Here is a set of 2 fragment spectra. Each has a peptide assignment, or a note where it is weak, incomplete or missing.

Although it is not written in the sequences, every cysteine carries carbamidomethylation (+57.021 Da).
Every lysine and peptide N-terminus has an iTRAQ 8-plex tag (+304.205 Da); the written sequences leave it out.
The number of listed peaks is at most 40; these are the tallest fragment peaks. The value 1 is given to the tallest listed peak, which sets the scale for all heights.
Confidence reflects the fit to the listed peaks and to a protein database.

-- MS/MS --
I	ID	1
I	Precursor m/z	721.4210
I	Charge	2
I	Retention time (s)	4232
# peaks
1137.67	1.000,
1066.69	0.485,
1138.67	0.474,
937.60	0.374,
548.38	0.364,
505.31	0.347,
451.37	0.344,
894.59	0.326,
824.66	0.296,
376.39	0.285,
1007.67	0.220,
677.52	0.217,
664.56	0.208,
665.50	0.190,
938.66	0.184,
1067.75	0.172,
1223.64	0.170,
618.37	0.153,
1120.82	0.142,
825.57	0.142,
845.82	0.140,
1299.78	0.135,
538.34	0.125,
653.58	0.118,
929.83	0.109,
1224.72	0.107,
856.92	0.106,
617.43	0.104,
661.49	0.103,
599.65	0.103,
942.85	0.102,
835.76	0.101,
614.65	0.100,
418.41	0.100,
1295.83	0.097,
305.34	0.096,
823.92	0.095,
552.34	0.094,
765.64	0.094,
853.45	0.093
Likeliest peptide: AELFELLFR (uncertain); AEIFEIIFR (uncertain)
These differ only by I and L, which have the same mass.
Fragment ions (best match):
| m/z | ion |
|---|---|
| 1066.69 | y8 |
| 937.60 | y7 |
| 548.38 | y4 |
| 505.31 | b2 |
| 894.59 | b5 |
| 824.66 | y6 |
| 376.39 | b1 |
| 1007.67 | b6 |
| 677.52 | y5 |
| 938.66 | y7 M+1 |
| 1067.75 | y8 M+1 |
| 618.37 | b3 |
| 1120.82 | b7 |
| 825.57 | y6 M+1 |
| 418.41 | y3-NH3 |
| 305.34 | y2-NH3 |
| 765.64 | b4 |

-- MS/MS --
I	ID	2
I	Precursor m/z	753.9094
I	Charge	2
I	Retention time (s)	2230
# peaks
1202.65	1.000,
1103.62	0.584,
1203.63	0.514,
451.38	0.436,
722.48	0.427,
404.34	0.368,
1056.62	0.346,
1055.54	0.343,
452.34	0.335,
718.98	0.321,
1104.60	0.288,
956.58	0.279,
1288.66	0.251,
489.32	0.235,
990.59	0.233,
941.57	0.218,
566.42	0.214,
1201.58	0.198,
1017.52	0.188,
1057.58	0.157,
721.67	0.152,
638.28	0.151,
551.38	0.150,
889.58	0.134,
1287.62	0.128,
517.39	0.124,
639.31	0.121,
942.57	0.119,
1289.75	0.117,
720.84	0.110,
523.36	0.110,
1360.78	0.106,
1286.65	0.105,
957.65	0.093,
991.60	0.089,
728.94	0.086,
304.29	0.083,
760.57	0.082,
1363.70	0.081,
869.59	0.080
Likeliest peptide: VLTEQAEQER (favoured)
Fragment ions:
| m/z | ion |
|---|---|
| 1103.62 | y9 |
| 404.34 | b1 |
| 1104.60 | y9 M+1 |
| 489.32 | a2 |
| 990.59 | y8 |
| 889.58 | y7 |
| 517.39 | b2 |
| 991.60 | y8 M+1 |
| 304.29 | y2 |
| 760.57 | y6 |

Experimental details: The sample originates from Rattus rattus. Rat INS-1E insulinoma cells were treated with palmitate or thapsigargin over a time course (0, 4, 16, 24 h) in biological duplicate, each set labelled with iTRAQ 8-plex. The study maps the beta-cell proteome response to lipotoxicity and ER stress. For digestion, trypsin was used. Acquired on LTQ Orbitrap Velos with CID. The fragment scans are low resolution (about ±0.5 m/z).